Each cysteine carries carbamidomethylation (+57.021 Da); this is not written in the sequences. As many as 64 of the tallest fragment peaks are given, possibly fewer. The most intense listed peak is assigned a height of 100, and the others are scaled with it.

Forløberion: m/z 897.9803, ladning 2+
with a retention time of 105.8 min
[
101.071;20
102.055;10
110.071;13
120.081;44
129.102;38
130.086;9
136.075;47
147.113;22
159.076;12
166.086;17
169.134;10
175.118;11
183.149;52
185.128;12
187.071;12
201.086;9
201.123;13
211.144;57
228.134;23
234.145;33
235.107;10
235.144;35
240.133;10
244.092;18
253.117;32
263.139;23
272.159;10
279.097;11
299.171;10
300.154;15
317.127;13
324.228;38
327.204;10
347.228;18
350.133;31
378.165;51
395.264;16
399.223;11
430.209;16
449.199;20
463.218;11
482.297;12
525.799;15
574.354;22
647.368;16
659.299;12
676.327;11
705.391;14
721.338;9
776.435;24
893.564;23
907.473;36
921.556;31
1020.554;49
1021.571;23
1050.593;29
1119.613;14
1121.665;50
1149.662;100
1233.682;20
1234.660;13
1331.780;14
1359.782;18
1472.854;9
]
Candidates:
- VYDALNVLMAMNIISK | 0.99
PTMs: none | Chemical formula: C80H135N19O23S2 | Observed mass: 1793.946 Da | Order not shown by the fragments: V1-Y2, L5-N6, N12-I13
Assigned peaks: 129.10: y1-H2O, 130.09: y1-NH3, 136.08: imm Y, 147.11: y1, 234.15: y2, 235.14: a2, 263.14: b2, 299.17: int(ALN), 300.15: int(DAL), 317.13: int(AMN), 327.20: int(LNV), 347.23: y3, 350.13: int(YDA), 378.17: b3, 430.21: int(AMNI), 449.20: b4, 463.22: int(YDAL), 574.35: y5, 659.30: b6-NH3, 676.33: b6, 705.39: y6, 776.44: y7, 907.47: y8, 1020.55: y9, 1119.61: y10

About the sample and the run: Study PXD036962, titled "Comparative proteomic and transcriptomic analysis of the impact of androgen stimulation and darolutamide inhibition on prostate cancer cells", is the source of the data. In terms of species, the sample is from Homo sapiens. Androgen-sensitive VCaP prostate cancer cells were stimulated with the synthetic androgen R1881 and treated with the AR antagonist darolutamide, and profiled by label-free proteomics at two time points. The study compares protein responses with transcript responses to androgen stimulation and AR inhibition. Conditions of this sample: strain: VCaP; material: prostate cancer cell line. The digestion used trypsin. MS/MS on Q Exactive Plus, fragmentation by HCD.